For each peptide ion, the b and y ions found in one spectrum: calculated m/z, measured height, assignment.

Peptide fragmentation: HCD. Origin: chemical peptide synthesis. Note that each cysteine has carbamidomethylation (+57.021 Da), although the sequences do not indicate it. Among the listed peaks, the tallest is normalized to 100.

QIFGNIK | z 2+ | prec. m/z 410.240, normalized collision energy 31
147.11 27 y1
216.13 2 y4²⁺
242.15 3 b2
260.20 15 y2
289.67 21 y5²⁺
374.24 6 y3
431.26 76 y4
578.33 100 y5
673.37 2 b6
691.41 5 y6

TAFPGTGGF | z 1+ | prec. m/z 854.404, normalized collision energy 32
166.09 1 y1
173.09 4 b2
223.11 3 y2
280.13 3 y3
320.16 3 b3
381.18 5 y4
438.20 2 y5
535.25 100 y6
682.32 16 y7

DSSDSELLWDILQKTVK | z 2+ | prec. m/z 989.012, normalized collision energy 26
147.11 26 y1
347.23 26 y3
405.13 13 b4
475.32 13 y4
603.38 13 y5
621.20 22 b6
678.92 9 y11²⁺
716.47 13 y6
734.28 43 b7
786.95 48 y13²⁺
829.55 30 y7
847.37 43 b8
887.98 13 y15²⁺
931.50 35 y16²⁺
944.58 48 y8
1033.45 13 b9
1130.66 100 y9
1148.47 26 b10
1243.74 57 y10
1261.56 13 b11
1356.82 30 y11
1374.64 13 b12
1485.87 17 y12
1731.84 13 b15

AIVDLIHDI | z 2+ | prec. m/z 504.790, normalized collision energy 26
185.13 50 b2
247.13 1 y2
284.20 5 b3
384.19 31 y3
399.22 4 b4
412.73 9 y7²⁺
469.27 2 y8²⁺
497.27 10 y4
512.31 2 b5
610.36 14 y5
725.38 47 y6
824.45 100 y7
937.54 1 y8

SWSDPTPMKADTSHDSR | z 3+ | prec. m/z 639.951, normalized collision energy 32
175.12 5 y1
257.62 3 y4²⁺
262.15 55 y2
274.12 74 b2
351.66 3 y6²⁺
361.15 5 b3
377.18 5 y3
444.69 1 y8²⁺
476.18 4 b4
508.74 12 y9²⁺
514.24 6 y4
551.26 1 b10²⁺
574.26 6 y10²⁺
601.27 7 y5
622.79 100 y11²⁺
673.31 15 y12²⁺
702.32 17 y6
721.84 82 y13²⁺
771.33 2 b7
779.35 11 y14²⁺
817.34 14 y7
822.87 52 y15²⁺
888.38 26 y8
1016.48 12 y9
1147.52 4 y10
1244.57 18 y11
1345.62 2 y12

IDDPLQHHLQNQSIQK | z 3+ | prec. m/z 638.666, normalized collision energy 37
147.11 52 y1
229.12 73 b2
275.17 80 y2
344.15 34 b3
388.26 19 y3
441.20 18 b4
475.29 34 y4
478.73 10 b8²⁺
548.30 12 y9²⁺
616.83 45 y10²⁺
717.39 43 y6
737.40 15 y12²⁺
785.93 100 y13²⁺
845.45 34 y7
956.46 32 b8
958.53 64 y8
1095.59 55 y9
1232.65 34 y10

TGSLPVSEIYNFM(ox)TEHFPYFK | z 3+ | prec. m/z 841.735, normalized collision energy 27
147.11 2 y1
159.08 9 b2
246.11 39 b3
294.18 3 y2
359.19 7 b4
456.25 1 b5
457.24 1 y3
554.30 15 y4
555.31 4 b6
681.81 1 y10²⁺
701.37 6 y5
738.83 2 y11²⁺
820.37 6 y12²⁺
838.42 4 y6
876.91 4 y13²⁺
941.43 5 y14²⁺
967.47 1 y7
984.95 25 y15²⁺
985.45 25 b17²⁺
1034.48 7 y16²⁺
1068.51 3 y8
1083.01 100 y17²⁺
1139.55 2 y18²⁺
1183.06 3 y19²⁺
1215.55 2 y9
1362.62 2 y10
1476.66 3 y11
1639.72 4 y12

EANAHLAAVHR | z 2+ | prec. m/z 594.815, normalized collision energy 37
175.12 49 y1
201.09 10 b2
312.18 16 y2
315.13 23 b3
386.17 6 b4
402.24 25 y7²⁺
411.25 8 y3
482.28 25 y4
494.78 7 y9²⁺
523.23 15 b5
553.32 100 y5
636.31 10 b6
666.40 97 y6
707.35 6 b7
803.46 50 y7
874.50 15 y8

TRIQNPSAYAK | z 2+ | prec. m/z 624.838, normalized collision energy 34
147.11 40 y1
218.15 43 y2
258.16 4 b2
307.17 5 b5²⁺
355.70 3 b6²⁺
371.24 3 b3
381.21 24 y3
399.22 7 b7²⁺
434.74 7 b8²⁺
452.25 7 y4
499.30 12 b4
516.27 4 b9²⁺
539.28 3 y5
551.79 2 b10²⁺
613.34 38 b5
636.34 13 y6
750.38 4 y7
797.43 15 b7
868.46 100 b8
878.44 3 y8
991.52 4 y9
1031.53 48 b9
1102.56 33 b10

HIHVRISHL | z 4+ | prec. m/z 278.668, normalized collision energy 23
132.10 53 y1
194.61 28 b3²⁺
251.15 63 b2
269.16 7 y2
281.84 5 b7³⁺
287.84 16 y7³⁺
313.19 16 y5²⁺
322.19 60 b5²⁺
325.53 6 y8³⁺
327.52 31 b8³⁺
356.19 7 y3
362.73 74 y6²⁺
378.74 17 b6²⁺
388.21 10 b3
422.25 100 b7²⁺
431.26 14 y7²⁺